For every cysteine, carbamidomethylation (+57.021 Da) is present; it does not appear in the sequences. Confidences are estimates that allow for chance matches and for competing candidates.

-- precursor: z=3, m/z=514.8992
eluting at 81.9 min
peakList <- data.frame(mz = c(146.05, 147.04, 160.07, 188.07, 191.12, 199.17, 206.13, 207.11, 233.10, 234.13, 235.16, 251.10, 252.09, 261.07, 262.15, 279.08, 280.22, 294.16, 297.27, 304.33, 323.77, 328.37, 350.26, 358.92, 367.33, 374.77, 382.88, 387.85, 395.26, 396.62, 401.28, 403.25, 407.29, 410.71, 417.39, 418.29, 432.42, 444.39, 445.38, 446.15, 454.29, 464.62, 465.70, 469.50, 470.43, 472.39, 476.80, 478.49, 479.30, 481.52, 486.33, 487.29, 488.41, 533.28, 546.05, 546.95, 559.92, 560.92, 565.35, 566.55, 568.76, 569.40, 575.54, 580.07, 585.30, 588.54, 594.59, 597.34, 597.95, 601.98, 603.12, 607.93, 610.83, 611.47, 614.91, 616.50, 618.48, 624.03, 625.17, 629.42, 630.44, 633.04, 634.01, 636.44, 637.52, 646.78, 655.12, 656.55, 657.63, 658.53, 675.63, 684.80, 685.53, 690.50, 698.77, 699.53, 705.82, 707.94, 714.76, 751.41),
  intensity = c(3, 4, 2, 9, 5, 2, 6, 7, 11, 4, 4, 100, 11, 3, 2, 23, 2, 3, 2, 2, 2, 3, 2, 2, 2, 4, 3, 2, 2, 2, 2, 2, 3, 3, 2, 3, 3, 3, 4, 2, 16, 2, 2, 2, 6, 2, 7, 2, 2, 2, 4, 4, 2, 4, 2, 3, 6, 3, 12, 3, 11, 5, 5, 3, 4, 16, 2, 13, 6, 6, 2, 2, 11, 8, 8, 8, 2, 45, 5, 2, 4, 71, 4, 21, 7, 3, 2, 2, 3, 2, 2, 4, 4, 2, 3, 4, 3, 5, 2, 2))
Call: DYAGVFTDAGLTFK with a calcium ion in place of two protons (+37.947 Da); the site is not settled
Conf.: probable, 90%
Measured neutral mass: 1541.676 Da
Fragment ions:
147.04  y1 +K
294.16  y2 +F
565.35  y5 +GLT
636.44  y6 +A
568.76  y10²⁺
597.34  y11²⁺ +G
633.04  y12²⁺ +A
279.08  b2 +DY
454.29  b8²⁺
588.54  y11-H2O²⁺
624.03  y12-H2O²⁺
251.10  a2
566.55  y5 iso1
637.52  y6 iso1

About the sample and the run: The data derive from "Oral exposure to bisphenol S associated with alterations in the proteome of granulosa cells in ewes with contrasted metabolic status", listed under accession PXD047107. Taxon: Ovis aries. Recorded for this sample: strain: Ile-de-France; material: granulosa cells from preovulatory follicles; fraction: gel band 2. The peptides come from proteins digested with trypsin. The data come from LTQ Orbitrap Velos. Fragment m/z values are accurate only to about 0.5.